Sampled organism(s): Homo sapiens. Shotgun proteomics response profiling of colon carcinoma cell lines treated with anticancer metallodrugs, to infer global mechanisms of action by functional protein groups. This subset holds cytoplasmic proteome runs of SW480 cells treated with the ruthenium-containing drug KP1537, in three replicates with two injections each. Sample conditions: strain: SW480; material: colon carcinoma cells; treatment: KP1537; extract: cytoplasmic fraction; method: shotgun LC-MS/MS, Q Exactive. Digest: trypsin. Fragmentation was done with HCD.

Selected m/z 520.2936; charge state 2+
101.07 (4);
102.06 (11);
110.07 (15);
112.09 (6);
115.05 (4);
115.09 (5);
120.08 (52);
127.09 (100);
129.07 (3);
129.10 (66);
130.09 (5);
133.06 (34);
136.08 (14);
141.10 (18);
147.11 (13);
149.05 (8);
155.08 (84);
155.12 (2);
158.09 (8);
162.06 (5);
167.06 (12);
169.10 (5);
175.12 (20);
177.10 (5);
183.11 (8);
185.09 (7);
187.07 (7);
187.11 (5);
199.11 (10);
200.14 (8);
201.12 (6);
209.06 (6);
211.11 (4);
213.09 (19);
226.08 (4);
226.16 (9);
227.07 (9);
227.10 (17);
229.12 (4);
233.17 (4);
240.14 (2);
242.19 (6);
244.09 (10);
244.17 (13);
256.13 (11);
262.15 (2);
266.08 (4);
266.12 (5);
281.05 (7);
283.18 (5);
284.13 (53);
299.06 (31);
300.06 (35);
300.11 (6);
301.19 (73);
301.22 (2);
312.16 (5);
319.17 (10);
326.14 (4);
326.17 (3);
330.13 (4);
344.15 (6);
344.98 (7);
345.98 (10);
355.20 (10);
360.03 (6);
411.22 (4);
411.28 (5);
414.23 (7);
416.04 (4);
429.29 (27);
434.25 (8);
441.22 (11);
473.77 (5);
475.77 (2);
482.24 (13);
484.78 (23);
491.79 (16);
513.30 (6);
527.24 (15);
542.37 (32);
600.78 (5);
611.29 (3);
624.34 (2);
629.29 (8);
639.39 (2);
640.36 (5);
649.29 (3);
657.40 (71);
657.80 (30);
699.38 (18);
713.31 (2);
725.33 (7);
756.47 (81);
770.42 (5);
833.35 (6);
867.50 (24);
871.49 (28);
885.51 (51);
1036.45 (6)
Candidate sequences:
- GPEVDLKGPK (50%)
- GPEVDIKGPK (50%)
Matched peaks (best match):
- 127.09: a2+
- 155.08: b2+
- 756.47: y7+
- 301.19: y3+
- 657.40: y6+
- 129.10: y1-H2O+
- 284.13: b3+
- 885.51: y8+
- 542.37: y5+
- 429.29: y4+
- 867.50: y8-H2O+
- 227.10: int PE
- 491.79: y9++
- 147.11: y1+
- 244.17: y2+
- 102.06: imm E
- 256.13: a3+
- 199.11: int PE-CO
- 226.16: y2-H2O+
- 434.25: y8-H2O++
- 414.23: int DLKG
- 201.12: int EV-CO
- 242.19: int LK
- 344.15: int EVD
- 130.09: y1-NH3+
- 283.18: y3-H2O+
- 411.28: y4-H2O+
- 266.12: b3-H2O+
- 640.36: y6-NH3+
- 229.12: int EV
- 211.11: int EV-H2O
- 326.14: int EVD-H2O
- 326.17: int PEV
- 639.39: y6-H2O+